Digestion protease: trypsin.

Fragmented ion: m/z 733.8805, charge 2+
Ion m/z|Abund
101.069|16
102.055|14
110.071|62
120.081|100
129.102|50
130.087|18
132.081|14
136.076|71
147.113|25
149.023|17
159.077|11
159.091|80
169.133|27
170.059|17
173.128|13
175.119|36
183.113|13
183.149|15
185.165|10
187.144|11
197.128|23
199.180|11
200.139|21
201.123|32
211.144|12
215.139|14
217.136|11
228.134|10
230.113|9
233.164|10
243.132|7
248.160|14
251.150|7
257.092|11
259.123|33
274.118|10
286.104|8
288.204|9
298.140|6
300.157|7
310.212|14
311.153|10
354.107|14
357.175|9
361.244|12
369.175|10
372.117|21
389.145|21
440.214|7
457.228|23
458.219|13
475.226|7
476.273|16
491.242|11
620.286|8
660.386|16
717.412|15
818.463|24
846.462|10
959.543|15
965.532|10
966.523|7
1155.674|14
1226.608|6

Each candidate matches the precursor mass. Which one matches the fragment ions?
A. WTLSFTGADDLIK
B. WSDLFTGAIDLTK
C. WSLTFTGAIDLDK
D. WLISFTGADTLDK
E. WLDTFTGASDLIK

Pick B, WSDLFTGAIDLTK. b and y ions matched: 1 for A, 10 for B, 2 for C, 2 for D and 1 for E.

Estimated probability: 0.99
Annotated peaks:
y1: 147.113
y2: 248.160
y3: 361.244
y4: 476.273
y6: 660.386
y7: 717.412
y8: 818.463
y9: 965.532
b2: 274.118
b3: 389.145
y1-H2O: 129.102
y1-NH3: 130.087
internal TGA: 230.113
internal AID: 300.157
internal GAID: 357.175
imm F: 120.081
imm W: 159.091